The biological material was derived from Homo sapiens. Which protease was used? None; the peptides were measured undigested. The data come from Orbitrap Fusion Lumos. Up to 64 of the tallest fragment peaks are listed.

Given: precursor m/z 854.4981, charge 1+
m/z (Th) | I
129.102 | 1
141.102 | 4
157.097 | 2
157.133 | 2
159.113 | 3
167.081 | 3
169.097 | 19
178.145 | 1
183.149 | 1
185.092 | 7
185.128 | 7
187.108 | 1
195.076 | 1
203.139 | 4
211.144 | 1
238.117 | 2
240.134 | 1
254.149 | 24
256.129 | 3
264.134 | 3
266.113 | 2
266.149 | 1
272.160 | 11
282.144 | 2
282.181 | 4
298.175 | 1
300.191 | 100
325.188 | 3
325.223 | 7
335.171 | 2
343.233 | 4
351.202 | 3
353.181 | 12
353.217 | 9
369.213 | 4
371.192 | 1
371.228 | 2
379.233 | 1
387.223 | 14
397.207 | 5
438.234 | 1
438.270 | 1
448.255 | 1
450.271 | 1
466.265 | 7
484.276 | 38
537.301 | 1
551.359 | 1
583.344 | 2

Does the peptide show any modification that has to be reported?
No.

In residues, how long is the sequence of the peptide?
A total of 9 residues.

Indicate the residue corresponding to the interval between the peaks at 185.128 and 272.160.
The step is 87.032; serine (S) has residue mass 87.032 and matches it.

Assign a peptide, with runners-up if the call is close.
LASVPSPAL
How sure: 99%

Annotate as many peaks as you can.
[(203.139, "y(2)"), (300.191, "y(3)"), (387.223, "y(4)"), (484.276, "y(5)"), (583.344, "y(6)"), (185.128, "b(2)"), (272.160, "b(3)"), (371.228, "b(4)"), (282.181, "y(3)-H2O"), (369.213, "y(4)-H2O"), (466.265, "y(5)-H2O"), (353.217, "b(4)-H2O"), (450.271, "b(5)-H2O"), (537.301, "b(6)-H2O"), (157.133, "a(2)"), (343.233, "a(4)"), (141.102, "int. PA-CO"), (157.097, "int. PS-CO"), (159.113, "int. SV-CO"), (167.081, "int. PS-H2O"), (169.097, "int. PA"), (185.092, "int. PS"), (187.108, "int. SV"), (238.117, "int. SPA-H2O"), (256.129, "int. SPA"), (264.134, "int. PSP-H2O"), (282.144, "int. PSP"), (353.181, "int. PSPA"), (371.192, "int. SVPS")]

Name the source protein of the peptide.
Mitogen-activated protein kinase-binding protein 1 (MAPKBP1, O60336), residues 814 to 822.

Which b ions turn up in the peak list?
b2, b3 and b4.

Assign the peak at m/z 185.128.
The m/z 185.128 peak is b(2), meaning the first 2 residues (LA), charge 1+.

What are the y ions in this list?
y2, y3, y4, y5 and y6.